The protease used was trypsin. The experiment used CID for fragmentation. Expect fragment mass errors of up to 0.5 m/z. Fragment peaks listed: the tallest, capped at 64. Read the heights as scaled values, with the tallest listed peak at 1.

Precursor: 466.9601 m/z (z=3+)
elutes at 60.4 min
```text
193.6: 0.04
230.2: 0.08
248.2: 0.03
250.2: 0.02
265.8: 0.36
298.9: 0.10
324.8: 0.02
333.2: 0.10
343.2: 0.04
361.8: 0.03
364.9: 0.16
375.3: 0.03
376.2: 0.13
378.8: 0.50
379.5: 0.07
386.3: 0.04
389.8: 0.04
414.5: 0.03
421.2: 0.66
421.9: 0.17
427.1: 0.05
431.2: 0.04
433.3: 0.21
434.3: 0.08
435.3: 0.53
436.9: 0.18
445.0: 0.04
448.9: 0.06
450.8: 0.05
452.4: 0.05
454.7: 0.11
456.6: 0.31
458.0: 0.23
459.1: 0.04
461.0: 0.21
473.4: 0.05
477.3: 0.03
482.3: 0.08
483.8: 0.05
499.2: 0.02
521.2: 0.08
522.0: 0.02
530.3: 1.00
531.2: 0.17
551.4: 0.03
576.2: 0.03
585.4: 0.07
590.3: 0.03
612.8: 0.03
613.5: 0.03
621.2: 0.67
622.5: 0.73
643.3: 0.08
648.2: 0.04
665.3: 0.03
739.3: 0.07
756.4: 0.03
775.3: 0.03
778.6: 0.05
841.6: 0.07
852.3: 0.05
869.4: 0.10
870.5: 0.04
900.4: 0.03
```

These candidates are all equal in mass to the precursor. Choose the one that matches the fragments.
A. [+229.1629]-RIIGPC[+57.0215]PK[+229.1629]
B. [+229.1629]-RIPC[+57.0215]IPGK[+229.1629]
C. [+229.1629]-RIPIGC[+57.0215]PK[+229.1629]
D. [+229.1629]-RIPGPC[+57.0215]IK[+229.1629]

[+229.1629]-RIPC[+57.0215]IPGK[+229.1629], labeled B.

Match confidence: 99%
Ions assigned: y3^2+ at 265.8, b3^2+ at 298.9, y1 at 376.2, b4^2+ at 378.8, b1 at 386.3, y2 at 433.3, y2 iso1 at 434.3, b5^2+ at 435.3, y6^2+ at 450.8, parent-H2O^3+ at 461.0, b2-NH3 at 482.3, b6^2+ at 483.8, b2 at 499.2, y3 at 530.3, y3 iso1 at 531.2, y4 at 643.3, b4 at 756.4, b5 at 869.4, b5 iso1 at 870.5, y6 at 900.4